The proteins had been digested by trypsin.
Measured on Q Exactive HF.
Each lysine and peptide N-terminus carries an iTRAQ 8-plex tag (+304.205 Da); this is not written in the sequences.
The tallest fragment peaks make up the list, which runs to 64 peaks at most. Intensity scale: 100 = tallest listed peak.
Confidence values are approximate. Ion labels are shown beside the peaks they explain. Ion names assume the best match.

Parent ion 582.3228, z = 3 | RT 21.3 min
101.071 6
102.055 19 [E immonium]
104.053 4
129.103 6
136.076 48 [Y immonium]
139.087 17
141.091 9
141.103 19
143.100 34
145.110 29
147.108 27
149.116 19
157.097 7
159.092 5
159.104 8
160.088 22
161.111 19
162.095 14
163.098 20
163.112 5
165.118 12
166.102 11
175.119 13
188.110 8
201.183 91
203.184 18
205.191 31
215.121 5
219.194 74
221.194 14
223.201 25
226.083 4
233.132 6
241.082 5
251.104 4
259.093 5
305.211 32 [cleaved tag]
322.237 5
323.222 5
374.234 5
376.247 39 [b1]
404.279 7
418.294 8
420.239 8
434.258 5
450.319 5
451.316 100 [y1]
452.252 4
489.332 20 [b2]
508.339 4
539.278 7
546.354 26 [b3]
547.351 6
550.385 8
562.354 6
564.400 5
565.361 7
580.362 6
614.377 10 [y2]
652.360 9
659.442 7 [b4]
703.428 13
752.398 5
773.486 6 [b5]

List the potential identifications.
ALGLNENDYK [90%]

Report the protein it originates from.
Unconventional myosin-VI (A0A3Q1ED27), residues 740 to 749.

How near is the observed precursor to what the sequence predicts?
The deviation from the calculated m/z of 582.3278 is -8.6 ppm.

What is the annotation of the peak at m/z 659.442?
The peak at m/z 659.442 is the ion b4, which here means the first 4 residues (ALGL), charge 1+.